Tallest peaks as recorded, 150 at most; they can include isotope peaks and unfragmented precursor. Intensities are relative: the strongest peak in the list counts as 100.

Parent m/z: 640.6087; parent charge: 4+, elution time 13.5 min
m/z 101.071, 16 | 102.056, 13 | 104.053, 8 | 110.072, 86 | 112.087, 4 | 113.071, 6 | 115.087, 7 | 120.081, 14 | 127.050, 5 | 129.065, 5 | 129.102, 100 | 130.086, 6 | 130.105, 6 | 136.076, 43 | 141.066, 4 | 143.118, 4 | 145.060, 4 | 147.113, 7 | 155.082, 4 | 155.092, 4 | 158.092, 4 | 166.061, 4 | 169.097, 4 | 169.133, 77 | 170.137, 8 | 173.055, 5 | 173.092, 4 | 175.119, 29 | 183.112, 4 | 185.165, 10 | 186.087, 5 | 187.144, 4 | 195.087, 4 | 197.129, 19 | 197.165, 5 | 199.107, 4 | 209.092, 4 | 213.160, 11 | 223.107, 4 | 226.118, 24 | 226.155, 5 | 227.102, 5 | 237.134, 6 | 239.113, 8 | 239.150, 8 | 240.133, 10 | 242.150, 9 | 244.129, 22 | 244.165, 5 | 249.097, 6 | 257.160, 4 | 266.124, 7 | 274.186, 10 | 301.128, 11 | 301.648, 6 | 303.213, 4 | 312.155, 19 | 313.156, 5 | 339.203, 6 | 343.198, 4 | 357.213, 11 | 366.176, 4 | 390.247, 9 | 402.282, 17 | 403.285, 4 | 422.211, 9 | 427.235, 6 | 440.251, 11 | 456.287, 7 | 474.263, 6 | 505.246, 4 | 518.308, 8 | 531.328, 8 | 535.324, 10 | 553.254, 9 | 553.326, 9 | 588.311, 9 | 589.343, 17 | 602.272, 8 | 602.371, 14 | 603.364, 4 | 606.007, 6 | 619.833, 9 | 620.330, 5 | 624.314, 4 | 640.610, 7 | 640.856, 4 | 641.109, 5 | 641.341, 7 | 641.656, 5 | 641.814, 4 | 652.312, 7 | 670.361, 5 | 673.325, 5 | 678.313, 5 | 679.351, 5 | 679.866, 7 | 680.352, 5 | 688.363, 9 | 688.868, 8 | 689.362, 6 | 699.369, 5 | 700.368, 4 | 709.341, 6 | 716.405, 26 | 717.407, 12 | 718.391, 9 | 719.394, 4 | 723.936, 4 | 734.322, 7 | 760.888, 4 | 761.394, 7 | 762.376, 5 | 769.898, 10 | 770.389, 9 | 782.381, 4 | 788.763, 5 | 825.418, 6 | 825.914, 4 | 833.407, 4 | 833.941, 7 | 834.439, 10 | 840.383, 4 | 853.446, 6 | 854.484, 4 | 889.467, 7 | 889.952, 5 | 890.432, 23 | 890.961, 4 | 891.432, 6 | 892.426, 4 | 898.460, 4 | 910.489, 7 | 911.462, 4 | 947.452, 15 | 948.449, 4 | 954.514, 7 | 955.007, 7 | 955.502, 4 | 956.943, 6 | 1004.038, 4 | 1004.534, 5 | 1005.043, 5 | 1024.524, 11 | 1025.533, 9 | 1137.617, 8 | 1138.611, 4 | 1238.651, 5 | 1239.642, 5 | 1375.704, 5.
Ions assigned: 147.113 y1+, 303.213 y2+, 402.282 y3+, 531.328 y4+, 602.371 y5+, 716.405 y6+, 427.235 y7++, 910.489 y8+, 1024.524 y9+, 1137.617 y10+, 1238.651 y11+, 619.833 y11++, 1375.704 y12+, 688.363 y12++, 769.898 y13++, 833.941 y14++, 954.514 y16++, 1004.038 y17++, 197.129 b2+, 312.155 b3+, 440.251 b4+, 553.326 b5+, 129.102 y1-H2O+, 130.086 y1-NH3+, 257.160 y4-H2O++, 699.369 y6-NH3+, 679.351 y12-H2O++, 760.888 y13-H2O++, 825.418 y14-NH3++, 889.467 y15-NH3++, 535.324 b5-H2O+, 169.133 a2+, 640.610 p++++, 158.092 int(NA-CO), 185.165 int(IV-CO), 186.087 int(NA), 195.087 int(GH), 213.160 int(IV), 239.113 int(HT), 242.150 int(LQ), 244.129 int(DK), 301.128 int(YH), 343.198 int(VDK), 357.213 int(DKI), 422.211 int(INGH), 101.071 imm. Q, 102.056 imm. E, 110.072 imm. H, 112.087 imm. R-NH3, 136.076 imm. Y, 130.105 y1-H2O+ iso1, 170.137 a2+ iso1, 313.156 b3+ iso1, 403.285 y3+ iso1, 620.330 y11++ iso1, 640.856 p++++ iso1, 641.109 p++++ iso2, 688.868 y12++ iso1, 700.368 y6-NH3+ iso1, 717.407 y6+ iso1, 761.394 y13-H2O++ iso1, 825.914 y14-NH3++ iso1, 834.439 y14++ iso1, 1004.534 y17++ iso1, 1005.043 y17++ iso2, 1025.533 y9+ iso1, 1138.611 y10+ iso1
Candidate sequences:
1. PVDKIVLQKYHTINGHNAEVRK (99%)
Modifications: none; Elemental formula: C114H187N35O32; Calculated monoisotopic mass: 2558.4081 Da; Error: -1.0 ppm; Share of listed intensity explained: 60%; Bond coverage: 19 of 21; Species: Homo sapiens; Precursor neutral mass: 2558.406 Da; Order not shown by the fragments: P1-V2, L7-Q8

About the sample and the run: The biological material was derived from Homo sapiens. Tandem mass spectra were obtained by HCD.